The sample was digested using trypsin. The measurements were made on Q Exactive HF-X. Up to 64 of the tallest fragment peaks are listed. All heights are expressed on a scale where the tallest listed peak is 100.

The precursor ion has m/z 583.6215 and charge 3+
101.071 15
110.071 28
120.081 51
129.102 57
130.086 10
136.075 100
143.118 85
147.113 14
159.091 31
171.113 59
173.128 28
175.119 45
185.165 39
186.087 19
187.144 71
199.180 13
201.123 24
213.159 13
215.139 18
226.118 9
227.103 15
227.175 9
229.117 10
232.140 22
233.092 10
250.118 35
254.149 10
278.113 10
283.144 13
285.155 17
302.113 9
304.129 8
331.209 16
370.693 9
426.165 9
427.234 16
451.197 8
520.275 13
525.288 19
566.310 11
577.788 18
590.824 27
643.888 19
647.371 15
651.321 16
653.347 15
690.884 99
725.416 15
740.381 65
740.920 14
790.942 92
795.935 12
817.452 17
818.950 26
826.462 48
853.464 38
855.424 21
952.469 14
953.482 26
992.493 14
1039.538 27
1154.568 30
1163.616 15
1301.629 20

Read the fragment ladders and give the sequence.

The precursor at m/z 583.6215, charge 3+, has a neutral mass of 1747.843 Da.

The y ladder begins at 19.018 (water plus a proton) and is read from the C-terminus:
y1 175.119: +156.101 = R
y2 232.140: +57.021 = G
y3 331.209: +99.069 = V
y4 525.288: +194.079 = H(+57.02)
y5 653.347: +128.059 = Q
y6 740.381: +87.034 = S
y7 853.464: +113.083 = L/I
y8 1039.538: +186.074 = W
y9 1154.568: +115.030 = D
y10 1301.629: +147.061 = F
From the end of the y ladder to the whole peptide (MH+): 447.22 = a gap that this step does not resolve

The b series is read from the N-terminus and starts from a proton (1.007):
b2 171.113: +170.106 = a gap (could be A + V, or G + L/I, in either order)
b3 285.155: +114.042 = N

Across the two ladders, b 285.155 to the complement of y 1301.629: 163.07 = Y

Combined: [170.106]NYFDWLSQH[+57.0215]VGR. These steps give only the mass of each gap. Any L could be I.

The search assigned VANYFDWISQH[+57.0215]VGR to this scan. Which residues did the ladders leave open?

170.106 Da is VA, whose residues add up to 170.106.
Peptide mass: 1747.843 Da (calculated).

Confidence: 0.90
Identified fragments:
| m/z | ion |
|---|---|
| 175.119 | y1 |
| 232.140 | y2 |
| 331.209 | y3 |
| 525.288 | y4 |
| 653.347 | y5 |
| 740.381 | y6 |
| 370.693 | y6++ |
| 853.464 | y7 |
| 427.234 | y7++ |
| 1039.538 | y8 |
| 520.275 | y8++ |
| 1154.568 | y9 |
| 577.788 | y9++ |
| 1301.629 | y10 |
| 651.321 | y10++ |
| 171.113 | b2 |
| 285.155 | b3 |
| 143.118 | a2 |
| 173.128 | int. IS-CO |
| 186.087 | int. AN |
| 201.123 | int. IS |
| 250.118 | int. NY-CO |
| 278.113 | int. NY |
| 302.113 | int. DW |
| 426.165 | int. YFD |
| 101.071 | Q immonium |
| 110.071 | H immonium |
| 120.081 | F immonium |
| 136.075 | Y immonium |
| 159.091 | W immonium |